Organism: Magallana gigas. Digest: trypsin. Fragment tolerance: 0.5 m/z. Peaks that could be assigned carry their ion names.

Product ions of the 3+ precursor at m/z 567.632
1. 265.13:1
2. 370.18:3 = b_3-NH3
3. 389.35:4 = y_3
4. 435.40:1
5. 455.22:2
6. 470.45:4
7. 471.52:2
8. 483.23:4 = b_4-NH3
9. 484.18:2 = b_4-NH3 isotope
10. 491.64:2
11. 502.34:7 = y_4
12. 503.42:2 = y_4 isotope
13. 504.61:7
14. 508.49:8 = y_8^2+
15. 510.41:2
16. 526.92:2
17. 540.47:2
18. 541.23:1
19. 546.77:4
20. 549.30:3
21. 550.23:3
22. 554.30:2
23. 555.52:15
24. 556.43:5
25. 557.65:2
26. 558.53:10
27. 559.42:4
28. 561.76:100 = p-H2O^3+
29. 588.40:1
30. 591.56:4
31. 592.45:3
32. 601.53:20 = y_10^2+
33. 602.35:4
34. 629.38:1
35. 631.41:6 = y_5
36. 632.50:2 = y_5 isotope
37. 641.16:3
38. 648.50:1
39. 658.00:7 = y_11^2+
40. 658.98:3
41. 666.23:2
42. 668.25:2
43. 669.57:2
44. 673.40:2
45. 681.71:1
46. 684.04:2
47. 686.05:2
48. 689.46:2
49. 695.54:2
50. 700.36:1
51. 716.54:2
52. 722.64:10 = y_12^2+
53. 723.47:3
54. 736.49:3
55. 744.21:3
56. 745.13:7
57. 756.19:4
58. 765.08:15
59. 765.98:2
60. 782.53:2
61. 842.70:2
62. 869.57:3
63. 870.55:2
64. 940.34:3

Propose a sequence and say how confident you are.
QEEIADRDLELTIR (firm, 99%)

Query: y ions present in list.
y3, y4, y5, y8, y10, y11 and y12.

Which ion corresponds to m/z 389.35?
The peak at m/z 389.35 belongs to y_3, i.e. the last 3 residues (TIR), charge 1+.

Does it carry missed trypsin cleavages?
1 missed, following R7.

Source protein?
Extended synaptotagmin-2 (A0A8W8NU13), residues 752 to 765; number of other genes with the same peptide: 4.